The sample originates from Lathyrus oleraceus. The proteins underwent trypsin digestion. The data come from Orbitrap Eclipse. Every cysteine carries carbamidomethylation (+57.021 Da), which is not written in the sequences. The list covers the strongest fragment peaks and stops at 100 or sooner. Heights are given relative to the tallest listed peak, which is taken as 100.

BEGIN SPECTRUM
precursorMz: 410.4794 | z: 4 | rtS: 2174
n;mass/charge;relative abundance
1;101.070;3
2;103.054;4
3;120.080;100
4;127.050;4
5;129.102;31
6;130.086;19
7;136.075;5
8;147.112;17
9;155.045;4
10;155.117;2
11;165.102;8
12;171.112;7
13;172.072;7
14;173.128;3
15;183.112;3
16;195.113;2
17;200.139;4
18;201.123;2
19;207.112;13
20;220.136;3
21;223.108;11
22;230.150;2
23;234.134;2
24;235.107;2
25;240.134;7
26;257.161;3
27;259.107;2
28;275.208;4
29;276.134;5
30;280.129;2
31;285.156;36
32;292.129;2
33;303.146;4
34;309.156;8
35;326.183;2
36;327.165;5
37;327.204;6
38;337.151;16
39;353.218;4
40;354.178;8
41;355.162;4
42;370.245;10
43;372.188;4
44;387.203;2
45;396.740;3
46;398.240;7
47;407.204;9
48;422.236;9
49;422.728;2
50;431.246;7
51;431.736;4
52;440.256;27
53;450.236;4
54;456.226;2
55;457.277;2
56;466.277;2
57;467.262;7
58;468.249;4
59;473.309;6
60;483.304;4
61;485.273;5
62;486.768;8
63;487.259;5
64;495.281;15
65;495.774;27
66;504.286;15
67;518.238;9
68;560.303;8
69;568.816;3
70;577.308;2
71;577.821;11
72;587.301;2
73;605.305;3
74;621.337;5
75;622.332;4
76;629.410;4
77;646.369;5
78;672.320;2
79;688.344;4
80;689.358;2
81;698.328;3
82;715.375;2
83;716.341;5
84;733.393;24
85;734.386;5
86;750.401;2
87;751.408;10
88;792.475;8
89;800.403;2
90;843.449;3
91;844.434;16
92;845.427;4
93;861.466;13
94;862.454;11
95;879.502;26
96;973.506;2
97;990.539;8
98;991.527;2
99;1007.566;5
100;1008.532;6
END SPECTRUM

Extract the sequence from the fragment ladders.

Taking the precursor at m/z 410.4794 with its charge of 4+, we get a neutral mass of 1637.888 Da.

The y ladder begins at 19.018 (water plus a proton) and is read from the C-terminus:
y1 147.112: +128.094 = K
y2 275.208: +128.096 = K
y4 473.309: +198.101 = a gap that could be P + T
y5 629.410: +156.101 = R
y6 792.475: +163.065 = Y
y7 879.502: +87.027 = S
y8 1007.566: +128.064 = Q
From the last y ion to the whole peptide (MH+): 631.33 = an unresolved gap

b series, N-terminal residue first, counted from a proton (1.007):
b2 171.112: +170.105 = a gap that could be A + V, or G + L/I
b3 285.156: +114.044 = N
b4 398.240: +113.084 = L/I
b5 485.273: +87.033 = S

Between the cleavages of b 485.273 and y 1007.566, by the precursor mass: 147.06 = F

The steps fix {170.105}NLSFQSYR{198.101}KK, where a mass stands for residues that they leave open. Mass does not tell L from I, so L stands for either.

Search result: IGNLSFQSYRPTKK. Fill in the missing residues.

IG accounts for the 170.105 gap (calc. 170.106).
PT accounts for the 198.101 gap (calc. 198.100).
The whole peptide comes to 1637.889 Da, against 1637.888 measured.

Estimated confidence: 0.99
Peak assignments: 101.07 [imm Q]; 120.08 [imm F]; 129.10 [y1-H2O]; 130.09 [y1-NH3]; 136.08 [imm Y]; 147.11 [y1]; 171.11 [b2]; 172.07 [GN internal]; 173.13 [LS-CO internal]; 183.11 [LS-H2O internal]; 201.12 [LS internal]; 207.11 [SF-CO internal]; 230.15 [TK internal]; 235.11 [SF internal]; 257.16 [a3]; 275.21 [y2]; 276.13 [FQ internal]; 285.16 [b3]; 327.20 [PTK internal]; 370.25 [a4]; 372.19 [GNLS internal]; 396.74 [y6++]; 398.24 [b4]; 407.20 [SYR internal]; 440.26 [y7++]; 457.28 [a5]; 467.26 [b5-H2O]; 468.25 [b5-NH3]; 473.31 [y4]; 483.30 [RPTK internal]; 485.27 [b5]; 495.28 [y8-H2O++]; 495.77 [y8-NH3++]; 504.29 [y8++]; 568.82 [y9-H2O++]; 577.82 [y9++]; 621.34 [y10++]; 629.41 [y5]; 792.48 [y6]; 879.50 [y7]; 990.54 [y8-NH3]; 1007.57 [y8]